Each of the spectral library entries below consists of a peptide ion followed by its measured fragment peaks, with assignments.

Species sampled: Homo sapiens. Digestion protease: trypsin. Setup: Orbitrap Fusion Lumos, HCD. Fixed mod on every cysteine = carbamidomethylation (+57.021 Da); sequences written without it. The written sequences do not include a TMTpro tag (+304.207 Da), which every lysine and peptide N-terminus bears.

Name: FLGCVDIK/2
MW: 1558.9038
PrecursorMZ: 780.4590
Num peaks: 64
110.723 2
155.529 3
156.086 3
178.408 71
230.170 26
232.177 6
233.180 8
305.214 20 tag ion
331.143 2 LGC internal
388.288 4
424.288 21 a1
432.155 3 GCVD internal
451.280 2
451.320 51 y1
452.283 59 b1
537.372 8 a2
545.238 4
564.404 61 y2
565.367 32 b2
622.388 14 b3
679.430 32 y3
691.409 5
734.955 2
754.423 10 a4
766.387 2
771.454 5 precursor-H2O 2+
771.945 2 precursor-NH3 2+
778.498 13 y4
782.418 25 b4
790.479 4
836.376 3
841.394 3
853.490 9 a5
881.486 21 b5
938.529 10 y5
952.509 2
953.518 2
955.477 2
995.549 41 y6
996.512 100 b6
1081.601 6 a7
1095.567 2
1108.632 29 y7
1109.597 31 b7
1127.605 4
1175.623 3
1239.635 2
1249.668 3
1255.700 19
1312.722 2
1327.733 6
1330.743 16
1380.762 3
1381.753 6
1384.765 3
1385.764 3
1386.767 5
1387.773 5
1397.780 12
1398.772 52
1399.770 77
1402.781 44
1403.784 53
1404.788 79
Chance of being right: 0.99